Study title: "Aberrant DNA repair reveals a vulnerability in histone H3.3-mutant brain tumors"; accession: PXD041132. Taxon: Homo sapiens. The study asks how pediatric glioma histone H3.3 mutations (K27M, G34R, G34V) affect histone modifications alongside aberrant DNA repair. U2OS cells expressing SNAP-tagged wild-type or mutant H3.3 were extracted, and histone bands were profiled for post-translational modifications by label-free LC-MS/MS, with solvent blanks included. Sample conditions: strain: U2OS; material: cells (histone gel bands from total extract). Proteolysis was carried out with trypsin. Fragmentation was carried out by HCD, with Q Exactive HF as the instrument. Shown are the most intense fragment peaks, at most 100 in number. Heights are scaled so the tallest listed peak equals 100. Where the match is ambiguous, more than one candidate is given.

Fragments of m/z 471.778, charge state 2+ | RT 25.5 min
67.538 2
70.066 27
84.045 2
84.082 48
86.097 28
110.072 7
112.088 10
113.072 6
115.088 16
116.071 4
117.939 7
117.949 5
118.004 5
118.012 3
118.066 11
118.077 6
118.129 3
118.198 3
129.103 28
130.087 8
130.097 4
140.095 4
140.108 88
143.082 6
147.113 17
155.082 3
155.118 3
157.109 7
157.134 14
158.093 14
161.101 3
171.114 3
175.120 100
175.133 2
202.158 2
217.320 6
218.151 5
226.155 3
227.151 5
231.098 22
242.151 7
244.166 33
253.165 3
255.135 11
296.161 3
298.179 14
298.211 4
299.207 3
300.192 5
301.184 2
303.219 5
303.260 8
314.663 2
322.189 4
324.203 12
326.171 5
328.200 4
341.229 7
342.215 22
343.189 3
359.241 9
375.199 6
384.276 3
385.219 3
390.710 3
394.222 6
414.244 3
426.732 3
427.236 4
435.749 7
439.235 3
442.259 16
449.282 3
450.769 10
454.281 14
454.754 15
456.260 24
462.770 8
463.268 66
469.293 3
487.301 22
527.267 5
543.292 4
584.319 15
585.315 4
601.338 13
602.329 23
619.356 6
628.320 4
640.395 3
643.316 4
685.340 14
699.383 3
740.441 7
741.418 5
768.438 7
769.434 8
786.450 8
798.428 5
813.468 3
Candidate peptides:
1. VREAQK[Propionyl]R	likely
2. RVEAQK[Propionyl]R	unlikely
Fragment matches (top candidate): {"imm. E-H2O": 84.045, "imm. R-NH3": 112.088, "y1-H2O": 157.109, "y1-NH3": 158.093, "y1": 175.120, "y2-H2O": 341.229, "y2-NH3": 342.215, "y2": 359.241, "b3": 385.219, "b4-NH3": 439.235, "b4": 456.260, "prec-H2O^2+": 462.770, "prec-NH3^2+": 463.268, "y3-H2O": 469.293, "y3": 487.301, "b5": 584.319, "a6": 740.441, "b6": 768.438}